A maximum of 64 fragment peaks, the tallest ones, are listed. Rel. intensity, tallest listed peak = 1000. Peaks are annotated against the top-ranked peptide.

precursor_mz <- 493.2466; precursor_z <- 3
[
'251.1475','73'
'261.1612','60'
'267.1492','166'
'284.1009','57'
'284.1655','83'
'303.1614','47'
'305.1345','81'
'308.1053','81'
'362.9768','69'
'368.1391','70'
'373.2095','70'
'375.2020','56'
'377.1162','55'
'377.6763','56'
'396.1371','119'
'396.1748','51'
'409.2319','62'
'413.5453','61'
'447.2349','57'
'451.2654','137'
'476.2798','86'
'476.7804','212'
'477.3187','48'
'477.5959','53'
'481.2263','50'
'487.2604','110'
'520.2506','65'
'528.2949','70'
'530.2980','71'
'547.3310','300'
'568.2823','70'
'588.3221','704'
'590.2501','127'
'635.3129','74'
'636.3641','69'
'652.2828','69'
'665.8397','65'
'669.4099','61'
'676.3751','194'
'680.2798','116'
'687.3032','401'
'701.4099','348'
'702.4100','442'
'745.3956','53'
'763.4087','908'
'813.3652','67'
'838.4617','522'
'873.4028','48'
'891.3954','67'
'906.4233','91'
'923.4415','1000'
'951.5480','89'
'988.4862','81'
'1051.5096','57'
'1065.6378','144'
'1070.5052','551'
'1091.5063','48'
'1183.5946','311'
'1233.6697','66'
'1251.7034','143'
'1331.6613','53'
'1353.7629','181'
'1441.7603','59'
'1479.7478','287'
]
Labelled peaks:
  267.1492 a2
  373.2095 y6-H2O^2
  520.2506 int. SEFR
  547.3310 y4
  665.8397 y10^2
  676.3751 y5
  745.3956 y6-H2O
  763.4087 y6
  906.4233 y7-NH3
  923.4415 y7
  1070.5052 y8
  1183.5946 y9
Ranking:
1. FFLFC[+57.0215]SEFRPK (near certain)
Modified residues: carbamidomethylation on C5 | Formula: C72H100N16O16S | Theoretical neutral mass: 1476.7224 Da | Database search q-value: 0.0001 | Source protein: High mobility group protein B3 (Hmgb3, O54879) | Position in protein: 100-110 | Species: Mus musculus | Residues whose order the peaks leave open: F8-K11

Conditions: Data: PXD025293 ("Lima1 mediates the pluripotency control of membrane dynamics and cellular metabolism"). The sample under study is from Mus musculus. Sample details: treatment: proximity-dependent biotinylation of Lima1 interactors; extract: anti-biotin antibody enrichment of biotinylated peptides. Protease used: trypsin. The mass spectrometer was timsTOF Pro. Fragment peaks have been charge-reduced to 1+ wherever their charge could be determined.